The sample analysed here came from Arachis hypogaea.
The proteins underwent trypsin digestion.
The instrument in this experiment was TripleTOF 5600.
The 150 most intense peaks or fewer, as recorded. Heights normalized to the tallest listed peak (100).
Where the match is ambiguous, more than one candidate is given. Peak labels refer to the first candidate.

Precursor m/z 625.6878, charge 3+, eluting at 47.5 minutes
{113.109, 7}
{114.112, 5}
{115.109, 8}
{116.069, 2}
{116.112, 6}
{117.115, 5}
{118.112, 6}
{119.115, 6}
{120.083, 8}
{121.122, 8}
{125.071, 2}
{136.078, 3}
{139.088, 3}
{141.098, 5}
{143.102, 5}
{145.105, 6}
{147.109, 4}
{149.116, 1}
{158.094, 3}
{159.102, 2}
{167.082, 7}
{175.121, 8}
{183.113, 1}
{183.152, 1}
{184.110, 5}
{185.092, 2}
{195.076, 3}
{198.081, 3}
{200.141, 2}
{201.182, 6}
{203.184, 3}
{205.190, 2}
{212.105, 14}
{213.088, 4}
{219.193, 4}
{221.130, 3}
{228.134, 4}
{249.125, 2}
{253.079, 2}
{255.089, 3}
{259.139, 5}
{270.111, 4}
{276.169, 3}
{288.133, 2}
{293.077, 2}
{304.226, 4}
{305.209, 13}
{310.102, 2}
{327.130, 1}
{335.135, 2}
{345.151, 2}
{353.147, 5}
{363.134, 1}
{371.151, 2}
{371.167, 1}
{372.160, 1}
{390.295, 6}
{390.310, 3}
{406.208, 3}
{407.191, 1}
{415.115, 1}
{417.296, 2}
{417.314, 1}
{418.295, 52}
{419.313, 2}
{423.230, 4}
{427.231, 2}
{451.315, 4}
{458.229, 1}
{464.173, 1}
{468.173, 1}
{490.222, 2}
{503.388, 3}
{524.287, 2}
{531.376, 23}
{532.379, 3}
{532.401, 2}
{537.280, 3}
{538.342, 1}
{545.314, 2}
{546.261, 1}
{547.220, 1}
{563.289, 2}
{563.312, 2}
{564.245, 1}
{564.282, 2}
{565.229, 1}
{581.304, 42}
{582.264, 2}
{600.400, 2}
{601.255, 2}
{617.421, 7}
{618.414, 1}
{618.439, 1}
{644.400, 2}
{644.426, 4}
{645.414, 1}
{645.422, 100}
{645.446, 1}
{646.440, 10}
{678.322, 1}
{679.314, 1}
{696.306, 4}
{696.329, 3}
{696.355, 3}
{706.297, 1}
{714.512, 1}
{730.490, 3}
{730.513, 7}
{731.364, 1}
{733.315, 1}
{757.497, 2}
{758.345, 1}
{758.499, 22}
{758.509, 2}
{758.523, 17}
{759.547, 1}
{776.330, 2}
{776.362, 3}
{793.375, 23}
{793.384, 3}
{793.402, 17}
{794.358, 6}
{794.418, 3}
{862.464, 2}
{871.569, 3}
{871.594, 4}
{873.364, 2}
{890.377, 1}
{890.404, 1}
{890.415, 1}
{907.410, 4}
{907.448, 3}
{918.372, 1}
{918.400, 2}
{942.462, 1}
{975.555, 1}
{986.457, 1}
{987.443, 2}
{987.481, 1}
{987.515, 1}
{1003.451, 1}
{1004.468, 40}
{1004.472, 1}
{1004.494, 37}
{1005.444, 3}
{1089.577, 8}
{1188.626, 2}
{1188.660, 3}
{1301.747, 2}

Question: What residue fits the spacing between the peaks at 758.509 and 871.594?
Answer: Taking the difference yields 113.085, in agreement with leucine or isoleucine (L/I), residue mass 113.084.

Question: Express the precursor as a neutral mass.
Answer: 1874.042 Da [(m/z − 1.00728) × 3].

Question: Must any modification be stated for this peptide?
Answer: Yes (an iTRAQ 8-plex tag on the N-terminus).

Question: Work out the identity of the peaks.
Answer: 645.422 -> b3, 418.295 -> b1, 581.304 -> y5, 1004.468 -> y9, 531.376 -> b2, 212.105 -> int(PN), 175.121 -> y1, 121.122 -> reporter, 115.109 -> reporter, 617.421 -> a3, 113.109 -> reporter, 730.513 -> a4, 390.295 -> a1, 116.112 -> reporter, 118.112 -> reporter, 119.115 -> reporter, 259.139 -> y2-NH3, 117.115 -> reporter, 184.110 -> int(PN-CO), 114.112 -> reporter, 871.594 -> b5, 228.134 -> int(LN), 423.230 -> y3, 213.088 -> int(PD), 907.410 -> y8, 158.094 -> y1-NH3, 503.388 -> a2, 696.329 -> y6, 276.169 -> y2, 793.384 -> y7, 776.362 -> y7-NH3, 532.379 -> b2 isotope, 221.130 -> int(TF-CO), 406.208 -> y3-NH3, 987.443 -> y9-NH3, 524.287 -> y4, 563.289 -> y5-H2O, 564.282 -> y5-NH3, 758.509 -> b4, 249.125 -> int(TF), 185.092 -> int(PD-CO), 200.141 -> int(LN-CO), 678.322 -> y6-H2O, 890.404 -> y8-NH3, 986.457 -> y9-H2O, 407.191 -> int(GTFT), 327.130 -> int(NPD), 679.314 -> y6-NH3

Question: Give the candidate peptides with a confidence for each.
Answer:
* [iTRAQ8plex]-ILNIIPNPDGTFTR, probability 0.99

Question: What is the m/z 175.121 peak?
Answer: For m/z 175.121, the assignment is y1: the last residue (R), charge 1+.